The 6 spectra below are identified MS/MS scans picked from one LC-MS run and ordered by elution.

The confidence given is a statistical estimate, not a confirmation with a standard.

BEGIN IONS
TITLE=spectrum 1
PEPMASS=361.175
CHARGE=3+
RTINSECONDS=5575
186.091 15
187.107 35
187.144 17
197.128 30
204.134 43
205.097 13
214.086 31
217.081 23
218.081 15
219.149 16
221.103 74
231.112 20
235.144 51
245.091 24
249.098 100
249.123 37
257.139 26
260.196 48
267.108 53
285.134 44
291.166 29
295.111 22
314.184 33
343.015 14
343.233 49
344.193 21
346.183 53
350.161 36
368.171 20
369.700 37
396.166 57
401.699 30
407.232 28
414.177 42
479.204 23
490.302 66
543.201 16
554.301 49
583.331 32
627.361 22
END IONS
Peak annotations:
- y2, 260.196
- y5-CH4SO++, 314.184
- y3-CH4SO, 343.233
- y5++, 346.183
- y6-H2O++, 401.699
- y3, 407.232
- y4-CH4SO, 490.302
- y4, 554.301
- y5-CH4SO, 627.361
Candidate: GGFEHFM[Oxidation]LK
ID confidence: 0.90
Other contenders: none

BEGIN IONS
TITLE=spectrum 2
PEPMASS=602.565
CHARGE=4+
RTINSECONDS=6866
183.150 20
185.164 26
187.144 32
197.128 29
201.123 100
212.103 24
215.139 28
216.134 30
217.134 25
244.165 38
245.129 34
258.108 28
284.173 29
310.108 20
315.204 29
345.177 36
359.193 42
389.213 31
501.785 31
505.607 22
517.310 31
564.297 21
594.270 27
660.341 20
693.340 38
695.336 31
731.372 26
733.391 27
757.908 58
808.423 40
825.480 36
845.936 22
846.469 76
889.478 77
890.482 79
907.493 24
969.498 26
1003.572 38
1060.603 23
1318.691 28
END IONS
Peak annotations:
- b2, 216.134
- b3, 345.177
- y3, 389.213
- y13+++, 505.607
- y4, 517.310
- y18+++, 731.372
- y13++, 757.908
- y7, 846.469
- y9, 1060.603
- y11, 1318.691
Candidate: SKEYEQKPVEETLSELKVDR
ID confidence: 0.90
Other contenders: none

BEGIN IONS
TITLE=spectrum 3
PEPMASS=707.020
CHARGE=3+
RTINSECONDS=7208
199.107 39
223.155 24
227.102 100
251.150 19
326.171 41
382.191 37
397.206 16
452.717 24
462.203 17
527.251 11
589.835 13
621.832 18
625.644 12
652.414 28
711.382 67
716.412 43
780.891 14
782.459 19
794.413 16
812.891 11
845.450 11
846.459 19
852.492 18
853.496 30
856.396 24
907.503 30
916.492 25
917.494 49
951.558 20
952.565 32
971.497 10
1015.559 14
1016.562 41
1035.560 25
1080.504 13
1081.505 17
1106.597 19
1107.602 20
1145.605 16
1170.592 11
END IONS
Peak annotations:
- b3, 382.191
- y15+++, 625.644
- y5, 711.382
- y13-CH4SO++, 780.891
- y6-CH4SO, 794.413
- y13++, 812.891
- y7-CH4SO, 907.503
- y7, 971.497
- y8-CH4SO, 1035.560
- y9-CH4SO, 1106.597
- y9-CH4SO 13C, 1107.602
- y9, 1170.592
Candidate: LMHITDTHAQLM[Oxidation]PIYYR
ID confidence: 0.90
Other contenders: none
Likely also present: GIPEVAEPIM[Oxidation]IAR/2 at m/z 706.39, with b4 397.206, y6 716.412, y7 845.450, y8 916.492, y9 1015.559

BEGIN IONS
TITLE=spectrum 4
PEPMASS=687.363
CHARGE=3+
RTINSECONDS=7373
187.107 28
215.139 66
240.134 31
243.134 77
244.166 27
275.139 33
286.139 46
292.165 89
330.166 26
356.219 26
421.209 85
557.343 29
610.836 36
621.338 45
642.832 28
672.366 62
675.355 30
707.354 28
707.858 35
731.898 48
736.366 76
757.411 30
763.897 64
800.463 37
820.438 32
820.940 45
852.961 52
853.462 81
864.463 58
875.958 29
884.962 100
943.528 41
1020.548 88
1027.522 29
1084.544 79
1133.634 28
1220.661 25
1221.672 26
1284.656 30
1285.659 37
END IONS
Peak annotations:
- internal-EI-CO, 215.139
- internal-EI, 243.134
- b2-NH3, 275.139
- b2, 292.165
- internal-LES, 330.166
- internal-EIL, 356.219
- b3, 421.209
- y5-CH4SO, 557.343
- y11-CH4SO++, 610.836
- y5, 621.338
- y11++, 642.832
- y6-CH4SO, 672.366
- y12-CH4SO++, 675.355
- y12++, 707.354
- y12++ 13C, 707.858
- y13-CH4SO++, 731.898
- y6, 736.366
- y13++, 763.897
- y7-CH4SO, 800.463
- b14++, 820.438
- b14++ 13C, 820.940
- y15-CH4SO++, 852.961
- y15-CH4SO++ 13C, 853.462
- y7, 864.463
- y15-H2O++, 875.958
- y15++, 884.962
- y9-CH4SO, 1020.548
- y8, 1027.522
- y9, 1084.544
- y10-CH4SO, 1133.634
- y11-CH4SO, 1220.661
- y11-CH4SO 13C, 1221.672
- y11, 1284.656
- y11 13C, 1285.659
Candidate: YKEILESLGYKDVTM[Oxidation]VR
ID confidence: 0.99
Other contenders: none

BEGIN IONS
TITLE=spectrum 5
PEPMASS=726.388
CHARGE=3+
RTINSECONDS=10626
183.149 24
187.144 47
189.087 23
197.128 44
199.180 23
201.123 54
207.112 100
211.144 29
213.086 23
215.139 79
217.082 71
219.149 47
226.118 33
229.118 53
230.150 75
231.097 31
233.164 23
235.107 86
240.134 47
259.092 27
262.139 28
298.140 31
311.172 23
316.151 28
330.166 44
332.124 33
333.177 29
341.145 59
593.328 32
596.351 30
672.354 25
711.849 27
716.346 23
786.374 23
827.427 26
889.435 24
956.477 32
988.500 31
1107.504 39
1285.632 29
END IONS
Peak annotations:
- a3, 230.150
- b3-H2O, 240.134
- y2, 262.139
- b4-H2O, 311.172
- y3-NH3, 316.151
- internal-DLT, 330.166
- y3, 333.177
- y5, 593.328
- y12++, 711.849
- y7, 827.427
- y8, 956.477
- y11, 1285.632
Candidate: GLSALLVTHDLTEAYFLADK
ID confidence: 0.90
Other contenders: none

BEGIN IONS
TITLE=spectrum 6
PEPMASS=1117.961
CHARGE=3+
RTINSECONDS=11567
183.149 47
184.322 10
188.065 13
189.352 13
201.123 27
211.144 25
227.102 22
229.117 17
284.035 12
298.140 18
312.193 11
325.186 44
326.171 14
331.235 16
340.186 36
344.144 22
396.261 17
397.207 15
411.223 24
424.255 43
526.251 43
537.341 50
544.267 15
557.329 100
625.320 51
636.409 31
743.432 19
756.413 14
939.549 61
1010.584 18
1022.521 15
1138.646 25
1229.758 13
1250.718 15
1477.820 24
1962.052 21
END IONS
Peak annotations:
- internal-IP-CO, 183.149
- a2, 201.123
- internal-IP, 211.144
- internal-PE, 227.102
- b2, 229.117
- internal-TPL, 312.193
- internal-PLN, 325.186
- internal-PID, 326.171
- y3, 331.235
- internal-PLE, 340.186
- b3, 344.144
- internal-PLEG, 397.207
- internal-PEIA, 411.223
- internal-PLNV, 424.255
- b5-H2O, 526.251
- internal-PLNVL, 537.341
- b5, 544.267
- y5, 557.329
- b6-H2O, 625.320
- internal-PLNVLV, 636.409
- y7, 743.432
- b7, 756.413
- y9, 939.549
- y10, 1010.584
- y12, 1138.646
- y15, 1477.820
Candidate: DLDVTVIPLNVLVPIDGTPLEGAAPVSVPEIAK
ID confidence: 0.90
Other contenders: none

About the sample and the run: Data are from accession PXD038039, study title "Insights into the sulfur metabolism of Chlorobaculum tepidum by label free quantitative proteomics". The sample under study is from Chlorobaculum tepidum TLS. Label-free proteomics of the green sulfur bacterium Chlorobaculum tepidum at different metabolic states: sulfur production (10 h), start (20 h) and end (40 h) of sulfur consumption after incubation. Whole cell lysates and purified extracellular sulfur globules were analysed. Conditions of this sample: material: whole cell lysate; time: 20 hours post incubation. The proteins had been digested by trypsin. These are HCD spectra.